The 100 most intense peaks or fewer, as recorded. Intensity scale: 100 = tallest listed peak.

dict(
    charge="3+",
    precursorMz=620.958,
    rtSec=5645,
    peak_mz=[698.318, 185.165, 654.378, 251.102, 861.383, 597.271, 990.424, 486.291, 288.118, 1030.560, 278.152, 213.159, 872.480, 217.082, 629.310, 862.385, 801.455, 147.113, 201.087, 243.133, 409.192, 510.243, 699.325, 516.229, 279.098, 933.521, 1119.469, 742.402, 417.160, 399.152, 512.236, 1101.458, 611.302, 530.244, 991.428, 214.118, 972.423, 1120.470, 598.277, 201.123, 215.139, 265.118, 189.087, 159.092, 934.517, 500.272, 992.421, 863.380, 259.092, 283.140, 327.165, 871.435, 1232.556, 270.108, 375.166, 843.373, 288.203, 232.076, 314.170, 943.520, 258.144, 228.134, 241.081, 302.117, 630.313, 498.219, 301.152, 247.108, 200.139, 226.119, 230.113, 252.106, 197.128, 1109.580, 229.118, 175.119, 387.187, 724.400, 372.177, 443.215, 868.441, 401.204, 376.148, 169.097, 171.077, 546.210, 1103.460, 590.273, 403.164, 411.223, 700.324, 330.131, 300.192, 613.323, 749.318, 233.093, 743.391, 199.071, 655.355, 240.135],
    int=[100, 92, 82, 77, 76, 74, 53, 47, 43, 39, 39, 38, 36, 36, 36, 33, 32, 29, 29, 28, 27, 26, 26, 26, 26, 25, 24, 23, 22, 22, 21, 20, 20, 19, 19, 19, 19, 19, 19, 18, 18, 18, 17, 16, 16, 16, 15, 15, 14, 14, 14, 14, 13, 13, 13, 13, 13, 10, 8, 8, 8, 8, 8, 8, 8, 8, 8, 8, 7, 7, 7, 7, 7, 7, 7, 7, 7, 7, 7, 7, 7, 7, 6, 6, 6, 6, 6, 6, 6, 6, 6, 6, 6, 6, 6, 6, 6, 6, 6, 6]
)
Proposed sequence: VISEAELEEYTSTMMK
Assignment confidence: firm
Molecular formula: C79H129N17O30S2
Monoisotopic mass: 1859.8533 Da
Bond coverage: 13 of 15
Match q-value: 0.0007
Protein match: Secretagogin (Scgn, F1LN07)
Protein's organism: Rattus norvegicus
Measured neutral mass: 1859.852 Da
Annotated peaks: 147.113: y1 +K; 278.152: y2 +M; 409.192: y3 +M; 510.243: y4 +T; 597.271: y5 +S; 698.318: y6 +T; 861.383: y7 +Y; 990.424: y8 +E; 1119.469: y9 +E; 1232.556: y10 +L; 213.159: b2 +VI; 300.192: b3 +S; 500.272: b5 +EA; 629.310: b6 +E; 742.402: b7 +L; 871.435: b8 +E; 247.108: y4-NH3^2; 843.373: y7-H2O; 972.423: y8-H2O; 1101.458: y9-H2O; 411.223: b4-H2O; 611.302: b6-H2O; 185.165: a2; 171.077: int TS-H2O; 189.087: int TS; 199.071: int SE-H2O; 201.087: int EA; 201.123: int IS; 215.139: int EL-CO; 217.082: int SE; 233.093: int TM; 241.081: int EE-H2O; 243.133: int EL; 259.092: int EE; 265.118: int YT; 270.108: int SEA-H2O; 288.118: int SEA; 314.170: int AEL; 330.131: int EAE; 372.177: int ELE; 401.204: int ISEA; 417.160: int SEAE; 443.215: int EAEL; 598.277: y5 M+1; 630.313: b6 M+1; 699.325: y6 M+1; 700.324: y6 M+2; 862.385: y7 M+1; 991.428: y8 M+1; 1120.470: y9 M+1

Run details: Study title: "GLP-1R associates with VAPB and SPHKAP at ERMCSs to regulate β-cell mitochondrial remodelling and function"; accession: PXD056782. Origin (species): Rattus norvegicus. Proteolytic enzyme: trypsin. MS/MS on Q Exactive, fragmentation by HCD.